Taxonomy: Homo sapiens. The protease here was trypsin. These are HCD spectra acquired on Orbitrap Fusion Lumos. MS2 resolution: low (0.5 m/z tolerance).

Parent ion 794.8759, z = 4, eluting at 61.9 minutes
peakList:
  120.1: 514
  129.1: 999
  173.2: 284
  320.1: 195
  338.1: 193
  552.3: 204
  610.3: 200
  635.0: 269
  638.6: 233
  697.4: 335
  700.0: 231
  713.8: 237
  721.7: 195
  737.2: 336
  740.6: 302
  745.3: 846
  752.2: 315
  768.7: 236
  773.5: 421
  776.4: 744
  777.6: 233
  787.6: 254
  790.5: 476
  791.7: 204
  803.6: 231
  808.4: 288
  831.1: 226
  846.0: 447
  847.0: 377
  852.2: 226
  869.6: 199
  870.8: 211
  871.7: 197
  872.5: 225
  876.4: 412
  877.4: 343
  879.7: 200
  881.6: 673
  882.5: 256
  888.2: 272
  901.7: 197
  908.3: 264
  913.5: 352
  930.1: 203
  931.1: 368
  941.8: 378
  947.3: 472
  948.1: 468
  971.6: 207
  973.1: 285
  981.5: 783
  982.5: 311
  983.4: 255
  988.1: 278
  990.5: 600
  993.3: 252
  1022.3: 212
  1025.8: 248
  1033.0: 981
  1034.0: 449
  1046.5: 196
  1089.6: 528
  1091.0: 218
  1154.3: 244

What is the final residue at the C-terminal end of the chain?
K = lysine.

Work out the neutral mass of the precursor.
(m/z − 1.00728) × 4 = 3175.474 Da.

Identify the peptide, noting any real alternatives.
SLHTLFGDKLCTVATLRETYGEMADCCAK
Probability: 99%

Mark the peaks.
y1-H2O = 129.1 | y19++ = 1033.0 | y18++ = 981.5 | y16++ = 881.6 | y20++ = 1089.6 | imm F = 120.1 | p-H2O++++ = 790.5 | y26+++ = 947.3 | y15++ = 846.0 | y17++ = 931.1 | y25+++ = 913.5 | a2 = 173.2 | b21++ = 1154.3 | y8-H2O = 852.2 | y16-H2O++ = 872.5 | a9 = 971.6 | b5 = 552.3 | y6 = 610.3 | b3 = 338.1

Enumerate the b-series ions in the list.
b3, b5 and b21.

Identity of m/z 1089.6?
m/z 1089.6 is assigned as y20++, that is, the last 20 residues (LCTVATLRETYGEMADCCAK), charge 2+.